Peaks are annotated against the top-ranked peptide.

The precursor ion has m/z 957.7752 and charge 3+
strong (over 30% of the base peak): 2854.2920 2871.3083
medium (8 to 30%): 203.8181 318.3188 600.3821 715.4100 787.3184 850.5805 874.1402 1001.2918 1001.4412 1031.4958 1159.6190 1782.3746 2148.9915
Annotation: 600.38 y5+; 715.41 y6+ +D; 1159.62 y10+; 2871.31 prec+
Best match: LQEESHSNGVDNSNSNSDNKDSIRPK
Est. probability: 0.60

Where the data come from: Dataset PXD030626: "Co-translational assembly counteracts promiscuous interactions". Biological source: Saccharomyces cerevisiae. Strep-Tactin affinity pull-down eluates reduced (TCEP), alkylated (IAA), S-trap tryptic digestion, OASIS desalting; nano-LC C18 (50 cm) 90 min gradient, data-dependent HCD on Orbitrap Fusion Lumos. Conditions of this sample: material: affinity pull-down eluate. The enzyme used for digestion was trypsin. Recorded on Orbitrap Fusion Lumos. Charge deconvolution was applied to those fragments whose charge was readable.